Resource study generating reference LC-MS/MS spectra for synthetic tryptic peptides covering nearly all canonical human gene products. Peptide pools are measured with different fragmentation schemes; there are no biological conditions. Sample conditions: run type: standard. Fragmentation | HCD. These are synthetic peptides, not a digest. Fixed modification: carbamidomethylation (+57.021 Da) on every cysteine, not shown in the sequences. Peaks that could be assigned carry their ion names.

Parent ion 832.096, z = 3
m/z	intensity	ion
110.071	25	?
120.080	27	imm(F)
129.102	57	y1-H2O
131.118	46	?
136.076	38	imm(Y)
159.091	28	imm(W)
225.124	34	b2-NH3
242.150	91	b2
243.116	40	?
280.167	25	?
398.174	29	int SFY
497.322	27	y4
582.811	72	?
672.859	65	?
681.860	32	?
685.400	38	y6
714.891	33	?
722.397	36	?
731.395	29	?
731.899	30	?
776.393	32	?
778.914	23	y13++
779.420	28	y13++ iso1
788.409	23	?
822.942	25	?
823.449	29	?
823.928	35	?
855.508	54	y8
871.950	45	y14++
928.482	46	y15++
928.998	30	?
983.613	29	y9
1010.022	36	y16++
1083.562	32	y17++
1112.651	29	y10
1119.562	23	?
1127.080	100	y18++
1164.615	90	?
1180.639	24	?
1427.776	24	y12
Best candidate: LQSFYLWEWEEKGISTPRPK (high)
Chemical formula: C118H172N28O32
Matched intensity: 52%
Backbone bonds with an ion: 12 of 19
Order not shown by the fragments: L1-Q2, W9-E10, G13-I14, S15-T16, P17-K20